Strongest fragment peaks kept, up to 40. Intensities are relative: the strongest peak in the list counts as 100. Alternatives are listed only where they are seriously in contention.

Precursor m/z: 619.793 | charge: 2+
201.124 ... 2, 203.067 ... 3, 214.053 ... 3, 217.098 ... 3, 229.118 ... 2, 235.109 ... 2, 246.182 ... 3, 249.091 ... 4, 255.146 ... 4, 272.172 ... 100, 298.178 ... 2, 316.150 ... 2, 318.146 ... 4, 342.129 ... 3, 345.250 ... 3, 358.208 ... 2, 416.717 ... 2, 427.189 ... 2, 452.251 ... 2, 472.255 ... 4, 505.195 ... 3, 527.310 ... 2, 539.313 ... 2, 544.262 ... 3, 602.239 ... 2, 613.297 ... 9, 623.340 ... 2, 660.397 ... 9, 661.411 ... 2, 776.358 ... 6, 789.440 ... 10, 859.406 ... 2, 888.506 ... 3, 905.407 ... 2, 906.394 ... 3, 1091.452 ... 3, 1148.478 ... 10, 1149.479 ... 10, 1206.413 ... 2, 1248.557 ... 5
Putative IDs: {"ITTM[Oxidation]YPEDPR": 0.90}
Molecular formula: C53H83N13O19S; Cleavages seen: 3 of 9; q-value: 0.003; Protein: Spondin-1 (LOC113523609, A0ABM3MZL2); Location: 349-358; Organism: Galleria mellonella; Observed mass: 1237.571 Da; Order not shown by the fragments: I1-M4, P6-D8, P9-R10
Fragment ions: {"y2": 272.172, "y5": 613.297, "y6": 776.358, "y2-NH3": 255.146, "b3-H2O": 298.178, "internal TM[Oxidation]": 249.091, "internal PED": 342.129, "internal YPED": 505.195}

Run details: Sample organism: Galleria mellonella. Conditions of this sample: material: saliva; time: larva; medium: beeswax. The protease used was trypsin. Acquired on Q Exactive HF.